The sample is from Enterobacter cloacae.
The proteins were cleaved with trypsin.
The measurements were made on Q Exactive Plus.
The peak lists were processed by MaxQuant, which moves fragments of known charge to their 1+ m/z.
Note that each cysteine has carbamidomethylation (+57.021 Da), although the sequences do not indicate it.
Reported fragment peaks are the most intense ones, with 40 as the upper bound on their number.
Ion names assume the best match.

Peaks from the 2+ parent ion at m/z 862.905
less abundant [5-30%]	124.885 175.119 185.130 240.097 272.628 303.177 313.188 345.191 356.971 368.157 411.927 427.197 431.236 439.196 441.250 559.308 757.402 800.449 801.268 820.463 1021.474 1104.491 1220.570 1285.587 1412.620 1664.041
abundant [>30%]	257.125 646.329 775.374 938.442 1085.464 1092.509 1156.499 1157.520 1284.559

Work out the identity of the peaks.
y_1	175.119
b_2	185.130
internal QQ	257.125
y_2	303.177
b_3	313.188
y_3	431.236
b_4	441.250
y_5	646.329
y_6	775.374
y_7	938.442
y_8-CH4SO	1021.474
y_8	1085.464
y_9-CH4SO	1092.509
y_9	1156.499
y_10-CH4SO	1220.570
y_10	1284.559
y_11	1412.620

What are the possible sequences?
LAQQQAM(ox)YESQQQR, probability 0.90 or LAQQQSMYESQQQR, probability 0.05
More than one sequence is compatible with the scan.